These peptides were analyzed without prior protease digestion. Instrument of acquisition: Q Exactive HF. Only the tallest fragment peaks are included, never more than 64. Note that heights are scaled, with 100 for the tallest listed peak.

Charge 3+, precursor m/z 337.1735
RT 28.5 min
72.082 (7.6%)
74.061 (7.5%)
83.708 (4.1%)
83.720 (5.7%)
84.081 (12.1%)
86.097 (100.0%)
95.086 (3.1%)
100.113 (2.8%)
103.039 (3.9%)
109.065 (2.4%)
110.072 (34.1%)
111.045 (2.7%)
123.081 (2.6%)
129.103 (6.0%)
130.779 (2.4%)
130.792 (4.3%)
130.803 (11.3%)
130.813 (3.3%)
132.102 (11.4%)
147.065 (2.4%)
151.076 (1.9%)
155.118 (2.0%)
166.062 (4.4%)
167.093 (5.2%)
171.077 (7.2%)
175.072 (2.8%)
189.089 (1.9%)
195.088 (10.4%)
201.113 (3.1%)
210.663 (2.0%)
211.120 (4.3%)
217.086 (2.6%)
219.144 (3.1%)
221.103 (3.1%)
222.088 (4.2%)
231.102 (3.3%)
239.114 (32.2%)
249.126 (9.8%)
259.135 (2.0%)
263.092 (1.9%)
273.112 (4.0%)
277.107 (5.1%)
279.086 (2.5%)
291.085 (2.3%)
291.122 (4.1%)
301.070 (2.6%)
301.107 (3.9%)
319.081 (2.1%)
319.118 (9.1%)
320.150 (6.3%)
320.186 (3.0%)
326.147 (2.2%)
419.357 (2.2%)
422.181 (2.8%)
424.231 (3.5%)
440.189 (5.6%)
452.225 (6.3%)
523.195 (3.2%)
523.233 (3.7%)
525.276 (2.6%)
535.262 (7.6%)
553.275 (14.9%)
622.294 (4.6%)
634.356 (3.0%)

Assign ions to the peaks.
{"132.102": "y1 +I", "320.186": "y3 +TS", "239.114": "b2 +TH", "326.147": "b3 +S", "440.189": "b4 +N", "553.275": "b5 +L", "221.103": "b2-H2O", "422.181": "b4-H2O", "535.262": "b5-H2O", "74.061": "a1", "211.120": "a2", "525.276": "a5", "171.077": "TS-H2O internal", "189.089": "TS internal", "452.225": "HSNL internal", "86.097": "L/I immonium", "110.072": "H immonium"}

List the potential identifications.
THSNLHTSI, 99%

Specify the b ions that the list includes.
b2, b3, b4 and b5.

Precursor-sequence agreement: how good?
Theoretical m/z = 337.1736, thus error = -0.2 ppm.

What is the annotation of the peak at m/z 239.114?
Ion b2 is the peak at m/z 239.114: the first 2 residues (TH), charge 1+.